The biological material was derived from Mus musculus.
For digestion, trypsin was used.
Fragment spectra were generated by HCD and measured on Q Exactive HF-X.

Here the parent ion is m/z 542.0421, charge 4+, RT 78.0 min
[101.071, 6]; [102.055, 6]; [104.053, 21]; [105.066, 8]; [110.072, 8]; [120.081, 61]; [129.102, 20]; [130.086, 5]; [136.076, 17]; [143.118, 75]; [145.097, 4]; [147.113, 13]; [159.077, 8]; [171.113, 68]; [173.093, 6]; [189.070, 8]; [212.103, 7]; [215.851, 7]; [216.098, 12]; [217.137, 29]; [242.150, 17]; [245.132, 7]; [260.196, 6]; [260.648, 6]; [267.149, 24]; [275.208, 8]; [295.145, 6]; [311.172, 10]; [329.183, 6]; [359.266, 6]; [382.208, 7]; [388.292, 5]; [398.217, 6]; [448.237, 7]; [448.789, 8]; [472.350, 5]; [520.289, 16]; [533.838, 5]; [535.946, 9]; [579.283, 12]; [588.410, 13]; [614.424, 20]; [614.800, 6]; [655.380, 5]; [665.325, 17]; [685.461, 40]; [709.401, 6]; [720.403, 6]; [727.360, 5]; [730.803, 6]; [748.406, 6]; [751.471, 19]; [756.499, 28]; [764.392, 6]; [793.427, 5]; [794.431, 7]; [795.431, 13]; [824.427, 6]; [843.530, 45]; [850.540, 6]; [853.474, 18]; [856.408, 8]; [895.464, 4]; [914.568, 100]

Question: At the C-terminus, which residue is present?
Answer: The residue is lysine (K).

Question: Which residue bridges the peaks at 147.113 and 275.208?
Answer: The residue mass of lysine (K) is 128.095, which matches the gap of 128.095.

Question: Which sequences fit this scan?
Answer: MLSQPLKDSDAEVYSIIKK (secure)

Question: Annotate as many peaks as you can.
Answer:
- 101.071: imm Q
- 102.055: imm E
- 104.053: imm M
- 129.102: y1-H2O
- 130.086: y1-NH3
- 136.076: imm Y
- 147.113: y1
- 217.137: a2
- 245.132: b2
- 275.208: y2
- 388.292: y3
- 448.237: b8-H2O++
- 588.410: y5
- 748.406: y13++
- 751.471: y6
- 850.540: y7
- 853.474: y15++
- 895.464: b8-H2O
Likely interfering peptide: AVASAAAALVLK [z=2] - b2 171.113, b3 242.150, y2 260.196, b4 329.183, y3 359.266, y4 472.350, y6 614.424, y7 685.461, y8 756.499, y9 843.530, y10 914.568